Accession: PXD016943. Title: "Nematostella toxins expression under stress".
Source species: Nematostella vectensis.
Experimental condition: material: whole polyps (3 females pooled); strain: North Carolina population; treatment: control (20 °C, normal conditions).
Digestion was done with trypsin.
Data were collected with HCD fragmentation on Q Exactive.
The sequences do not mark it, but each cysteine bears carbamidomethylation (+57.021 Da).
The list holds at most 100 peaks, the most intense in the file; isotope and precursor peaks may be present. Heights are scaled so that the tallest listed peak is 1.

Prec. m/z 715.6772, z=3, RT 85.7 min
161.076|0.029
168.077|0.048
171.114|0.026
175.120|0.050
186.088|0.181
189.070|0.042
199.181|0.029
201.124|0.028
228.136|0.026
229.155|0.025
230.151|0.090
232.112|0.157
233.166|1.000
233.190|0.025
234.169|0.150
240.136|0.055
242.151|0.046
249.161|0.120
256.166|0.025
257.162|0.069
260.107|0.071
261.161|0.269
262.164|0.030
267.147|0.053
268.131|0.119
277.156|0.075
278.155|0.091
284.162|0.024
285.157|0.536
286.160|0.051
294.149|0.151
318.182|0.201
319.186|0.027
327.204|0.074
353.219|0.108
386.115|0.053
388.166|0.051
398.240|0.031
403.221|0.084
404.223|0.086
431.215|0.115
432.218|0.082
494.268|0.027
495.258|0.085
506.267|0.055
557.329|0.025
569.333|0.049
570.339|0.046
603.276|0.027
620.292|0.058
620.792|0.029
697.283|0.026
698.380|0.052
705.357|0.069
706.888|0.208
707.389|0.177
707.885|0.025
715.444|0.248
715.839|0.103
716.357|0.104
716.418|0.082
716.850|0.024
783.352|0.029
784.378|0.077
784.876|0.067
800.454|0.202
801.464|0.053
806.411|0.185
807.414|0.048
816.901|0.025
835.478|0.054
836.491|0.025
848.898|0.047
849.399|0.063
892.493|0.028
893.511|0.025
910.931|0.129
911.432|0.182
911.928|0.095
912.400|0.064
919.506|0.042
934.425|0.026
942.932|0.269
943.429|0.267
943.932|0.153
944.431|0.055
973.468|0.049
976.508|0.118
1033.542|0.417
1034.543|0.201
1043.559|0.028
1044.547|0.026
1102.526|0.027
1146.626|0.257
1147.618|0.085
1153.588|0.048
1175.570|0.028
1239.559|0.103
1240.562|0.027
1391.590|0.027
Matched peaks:
294.149 → y2 +M[+15.9949]K
494.268 → y4 +SI
973.468 → y8
1102.526 → y9 +E
1239.559 → y10 +H
620.292 → y10^2+
784.378 → y14^2+
848.898 → y15^2+ +E
942.932 → y17^2+ +GM
261.161 → b2 +FL
318.182 → b3 +G
230.151 → y2-CH4SO
1175.570 → y10-CH4SO
816.901 → y15-CH4SO^2+
910.931 → y17-CH4SO^2+
934.425 → y17-NH3^2+
431.215 → b4-H2O
233.166 → a2
242.151 → int AGI
234.169 → a2 13C
262.164 → b2 13C
319.186 → b3 13C
620.792 → y10^2+ 13C
784.876 → y14^2+ 13C
849.399 → y15^2+ 13C
911.432 → y17-CH4SO^2+ 13C
911.928 → y17-CH4SO^2+ 13C2
943.429 → y17^2+ 13C
943.932 → y17^2+ 13C2
944.431 → y17^2+ 13C3
1240.562 → y10 13C
Peptide: FLGMESAGIHETTYNSIM[+15.9949]K - 99%
Modified residues: oxidation on M18; Molecular formula: C93H145N23O31S2; Error: +8.4 ppm; Explained intensity: 40%; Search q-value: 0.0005; Termini: one end was not made by the enzyme; Residues the ladder does not order: F1-L2, S6-I9, T12-N15, S16-I17, M18-K19